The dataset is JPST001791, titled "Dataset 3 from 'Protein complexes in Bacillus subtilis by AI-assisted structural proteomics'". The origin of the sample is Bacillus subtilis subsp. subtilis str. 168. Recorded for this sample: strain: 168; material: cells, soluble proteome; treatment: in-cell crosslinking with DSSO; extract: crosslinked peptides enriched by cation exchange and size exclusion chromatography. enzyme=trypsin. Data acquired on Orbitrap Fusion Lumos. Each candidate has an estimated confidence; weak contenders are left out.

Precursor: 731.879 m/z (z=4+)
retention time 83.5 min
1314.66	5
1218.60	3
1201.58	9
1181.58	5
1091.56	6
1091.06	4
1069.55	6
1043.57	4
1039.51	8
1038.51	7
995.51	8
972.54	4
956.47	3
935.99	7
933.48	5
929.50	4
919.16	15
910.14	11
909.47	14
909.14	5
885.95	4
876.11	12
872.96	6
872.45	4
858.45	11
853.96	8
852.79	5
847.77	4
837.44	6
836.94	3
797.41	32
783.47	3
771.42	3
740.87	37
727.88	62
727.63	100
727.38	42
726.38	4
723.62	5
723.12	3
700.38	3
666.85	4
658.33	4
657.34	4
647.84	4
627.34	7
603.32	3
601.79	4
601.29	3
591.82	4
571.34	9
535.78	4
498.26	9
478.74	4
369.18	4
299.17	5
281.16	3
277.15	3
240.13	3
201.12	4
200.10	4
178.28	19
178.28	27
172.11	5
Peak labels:
172.11	a2
200.10	b2
277.15	int(YI)
281.16	b3-H2O
299.17	b3
369.18	b4-NH3
478.74	b9++
498.26	y8++
571.34	y4
601.29	b11-NH3++
601.79	b11-NH3++ isotope
647.84	y10++
657.34	b12-H2O++
700.38	y5
726.38	b7-H2O
727.38	p-H2O++++
727.63	p-NH3++++
727.88	p-NH3++++ isotope
740.87	y12++
771.42	y6
797.41	y13++
853.96	y14++
858.45	y7
872.45	b16++
872.96	b16++ isotope
876.11	y22+++
909.14	y23+++
909.47	y23+++ isotope
956.47	b9
995.51	y8
1038.51	b10-NH3
1039.51	b10-NH3 isotope
1091.06	y18++
1091.56	y18++ isotope
1181.58	y9
1201.58	b11-NH3
1218.60	b11
1314.66	b12-NH3
Rank 1: QAVSTEKPDVYILGEIWHSAEPWLR (prob. 99%)
Intensity explained: 73%
Bonds covered: 14 of 24
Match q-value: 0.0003